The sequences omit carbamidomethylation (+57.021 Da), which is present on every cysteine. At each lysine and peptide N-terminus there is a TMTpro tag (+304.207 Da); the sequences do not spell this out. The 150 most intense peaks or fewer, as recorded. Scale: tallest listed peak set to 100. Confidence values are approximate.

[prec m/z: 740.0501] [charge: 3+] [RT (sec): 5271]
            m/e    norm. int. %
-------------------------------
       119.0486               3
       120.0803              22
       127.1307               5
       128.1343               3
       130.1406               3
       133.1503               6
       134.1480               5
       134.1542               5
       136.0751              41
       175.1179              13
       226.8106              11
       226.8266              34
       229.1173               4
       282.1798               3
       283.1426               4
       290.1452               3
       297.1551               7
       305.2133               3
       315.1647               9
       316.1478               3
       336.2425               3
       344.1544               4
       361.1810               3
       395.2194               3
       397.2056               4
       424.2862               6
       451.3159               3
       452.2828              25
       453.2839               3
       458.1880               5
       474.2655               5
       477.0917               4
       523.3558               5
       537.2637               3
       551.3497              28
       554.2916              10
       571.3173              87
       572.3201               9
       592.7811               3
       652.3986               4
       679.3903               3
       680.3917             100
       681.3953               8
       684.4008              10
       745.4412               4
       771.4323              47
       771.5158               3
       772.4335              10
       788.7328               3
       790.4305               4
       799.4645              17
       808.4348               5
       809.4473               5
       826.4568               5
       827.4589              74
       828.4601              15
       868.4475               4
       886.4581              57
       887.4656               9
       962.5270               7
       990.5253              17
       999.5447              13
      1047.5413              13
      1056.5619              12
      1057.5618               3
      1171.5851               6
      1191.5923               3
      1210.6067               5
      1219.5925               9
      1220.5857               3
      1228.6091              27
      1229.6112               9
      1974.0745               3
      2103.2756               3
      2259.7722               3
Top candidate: FVEFYGDGLDSLPLADR (very high, 99%)
PTMs: only the fixed ones; Precursor mass error: +0.3 ppm; Cleavages seen: 16 of 16; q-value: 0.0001; Neutral mass: 2217.128 Da
Fragment annotation:
- 120.0803: Imm-F
- 127.1307: reporter
- 128.1343: reporter
- 130.1406: reporter
- 133.1503: reporter
- 134.1480: reporter
- 134.1542: reporter
- 136.0751: Imm-Y
- 175.1179: y1
- 229.1173: internal VE
- 282.1798: internal PLA
- 290.1452: y2
- 305.2133: tag ion
- 316.1478: internal LDS
- 344.1544: y3-17
- 361.1810: y3
- 397.2056: internal PLAD
- 424.2862: a1
- 452.2828: b1
- 453.2839: b1 13C
- 474.2655: y4
- 523.3558: a2
- 551.3497: b2
- 554.2916: y5-17
- 571.3173: y5
- 572.3201: y5 13C
- 652.3986: a3
- 680.3917: b3
- 681.3953: b3 13C
- 684.4008: y6
- 771.4323: y7
- 772.4335: y7 13C
- 799.4645: a4
- 827.4589: b4
- 828.4601: b4 13C
- 868.4475: y8-18
- 886.4581: y8
- 887.4656: y8 13C
- 962.5270: a5
- 990.5253: b5
- 999.5447: y9
- 1047.5413: b6
- 1056.5619: y10
- 1057.5618: y10 13C
- 1171.5851: y11
- 1191.5923: a8
- 1210.6067: y12-18
- 1219.5925: b8
- 1220.5857: b8 13C
- 1228.6091: y12
- 1229.6112: y12 13C

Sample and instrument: The digesting enzyme was trypsin. Note that the instrument was Orbitrap Fusion Lumos.